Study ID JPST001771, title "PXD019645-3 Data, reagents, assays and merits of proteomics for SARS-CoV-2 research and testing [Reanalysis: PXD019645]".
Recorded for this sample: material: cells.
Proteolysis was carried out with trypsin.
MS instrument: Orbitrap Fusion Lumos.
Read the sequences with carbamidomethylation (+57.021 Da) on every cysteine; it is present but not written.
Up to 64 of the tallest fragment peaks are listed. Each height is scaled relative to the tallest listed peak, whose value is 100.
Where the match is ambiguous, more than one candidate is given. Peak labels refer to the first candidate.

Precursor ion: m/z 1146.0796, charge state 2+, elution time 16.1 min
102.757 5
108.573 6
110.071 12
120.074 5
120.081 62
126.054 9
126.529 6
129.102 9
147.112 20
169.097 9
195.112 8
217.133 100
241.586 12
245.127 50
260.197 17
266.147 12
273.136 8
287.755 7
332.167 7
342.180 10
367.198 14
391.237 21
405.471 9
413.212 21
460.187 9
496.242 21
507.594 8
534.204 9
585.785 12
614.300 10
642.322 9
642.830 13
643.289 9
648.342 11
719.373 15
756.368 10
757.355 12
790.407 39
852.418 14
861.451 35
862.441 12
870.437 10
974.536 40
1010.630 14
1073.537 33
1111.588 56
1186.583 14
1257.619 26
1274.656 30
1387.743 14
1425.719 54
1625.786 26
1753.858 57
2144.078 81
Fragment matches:
147.112  y1 +K
260.197  y2 +L
391.237  y3 +M
648.342  y5 +EQ
719.373  y6 +A
790.407  y7 +A
861.451  y8 +A
974.536  y9 +L
1111.588  y10 +H
1274.656  y11 +Y
1387.743  y12 +L
2144.078  y19
245.127  b2 +FP
342.180  b3 +P
413.212  b4 +A
757.355  b7 +TEN
129.102  y1-H2O
1257.619  y11-NH3
1625.786  b15-H2O
217.133  a2
169.097  internal PA
195.112  internal PP
266.147  internal PPA
367.198  internal PPAT
460.187  internal AEQM
496.242  internal PPATE
110.071  imm H
120.081  imm F
Likeliest peptide: FPPATENFLYHLAAAEQMLK
ID confidence: high
PTMs: none
Calculated mass: 2290.1456 Da
Precursor error: -0.4 ppm